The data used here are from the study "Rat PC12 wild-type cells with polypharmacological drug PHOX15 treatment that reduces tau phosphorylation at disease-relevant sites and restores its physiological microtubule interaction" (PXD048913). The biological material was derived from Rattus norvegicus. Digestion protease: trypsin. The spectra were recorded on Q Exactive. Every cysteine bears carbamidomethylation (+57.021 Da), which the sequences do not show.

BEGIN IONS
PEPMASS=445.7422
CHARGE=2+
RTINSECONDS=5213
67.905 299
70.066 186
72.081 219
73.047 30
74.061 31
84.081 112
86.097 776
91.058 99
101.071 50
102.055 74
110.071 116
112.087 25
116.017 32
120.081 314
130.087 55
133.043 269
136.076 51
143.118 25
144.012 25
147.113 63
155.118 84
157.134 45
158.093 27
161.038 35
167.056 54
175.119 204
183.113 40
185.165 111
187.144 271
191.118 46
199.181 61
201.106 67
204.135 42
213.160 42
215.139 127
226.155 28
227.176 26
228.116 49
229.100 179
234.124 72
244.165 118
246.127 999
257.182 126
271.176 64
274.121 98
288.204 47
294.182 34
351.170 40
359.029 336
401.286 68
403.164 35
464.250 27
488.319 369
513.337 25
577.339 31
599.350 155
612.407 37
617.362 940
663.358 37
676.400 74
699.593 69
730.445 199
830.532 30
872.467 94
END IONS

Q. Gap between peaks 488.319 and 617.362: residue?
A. The distance between the peaks is 129.043, which fits the residue mass of glutamate (E), 129.043.

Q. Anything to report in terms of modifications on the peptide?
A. No modification to report.

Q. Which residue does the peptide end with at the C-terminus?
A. R, that is, arginine.

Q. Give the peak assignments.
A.
| m/z | ion |
|---|---|
| 175.119 | y1 +R |
| 288.204 | y2 +L |
| 401.286 | y3 +L |
| 488.319 | y4 +S |
| 617.362 | y5 +E |
| 730.445 | y6 +L |
| 274.121 | b2 +CL |
| 403.164 | b3 +E |
| 158.093 | y1-17 |
| 271.176 | y2-17 |
| 599.350 | y5-18 |
| 133.043 | a1 |
| 246.127 | a2 |
| 199.181 | internal LL-28 |
| 227.176 | internal LL |
| 86.097 | L/I immonium |
| 102.055 | E immonium |
| 112.087 | R-17 immonium |

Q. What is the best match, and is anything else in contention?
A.
1) CLESLLR [firm, 99%]

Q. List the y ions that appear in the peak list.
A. y1, y2, y3, y4, y5 and y6.

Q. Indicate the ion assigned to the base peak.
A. m/z: 246.127 | Ion: a2 | Description: the first 2 residues (CL), charge 1+, minus CO

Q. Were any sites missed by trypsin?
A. It has none.